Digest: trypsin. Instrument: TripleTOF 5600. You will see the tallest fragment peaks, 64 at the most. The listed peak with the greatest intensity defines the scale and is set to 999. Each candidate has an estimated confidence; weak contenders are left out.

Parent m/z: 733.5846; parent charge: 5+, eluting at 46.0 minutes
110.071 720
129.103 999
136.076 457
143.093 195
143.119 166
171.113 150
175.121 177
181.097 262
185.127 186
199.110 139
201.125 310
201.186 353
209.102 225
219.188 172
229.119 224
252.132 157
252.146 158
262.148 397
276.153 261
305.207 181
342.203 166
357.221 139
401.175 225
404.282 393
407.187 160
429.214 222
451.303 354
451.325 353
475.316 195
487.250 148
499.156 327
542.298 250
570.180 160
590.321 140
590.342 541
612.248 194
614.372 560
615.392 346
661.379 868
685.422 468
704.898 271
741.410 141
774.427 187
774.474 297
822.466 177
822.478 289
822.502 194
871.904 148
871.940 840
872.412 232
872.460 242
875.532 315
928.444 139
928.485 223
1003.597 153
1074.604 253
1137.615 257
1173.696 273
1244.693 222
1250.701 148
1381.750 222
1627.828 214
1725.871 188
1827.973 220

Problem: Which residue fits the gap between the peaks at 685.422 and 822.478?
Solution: For a gap of 137.056, the match is histidine (H), with residue mass 137.059.

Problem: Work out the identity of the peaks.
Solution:
- imm H, 110.071
- imm Y, 136.076
- AV-CO internal, 143.119
- AV internal, 171.113
- AL internal, 185.127
- LS internal, 201.125
- AH internal, 209.102
- DL internal, 229.119
- b(1), 404.282
- y(1), 451.325
- b(2), 475.316
- HMDD internal, 499.156
- b(3), 590.342
- y(2), 614.372
- b(4), 661.379
- y(3), 685.422
- y(10)^2+, 704.898
- b(5), 774.474
- y(4), 822.478
- b(14)^2+, 871.940
- b(15)^2+, 928.485
- b(8), 1074.604
- y(7), 1137.615
- b(9), 1173.696
- b(10), 1244.693
- y(8), 1250.701
- b(11), 1381.750
- b(13), 1627.828
- b(14)-NH3, 1725.871

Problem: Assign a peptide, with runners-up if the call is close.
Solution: (itraq8)-VADALTQAVAHMDDLPTAMSALSDLHAYK(itraq8) (99%)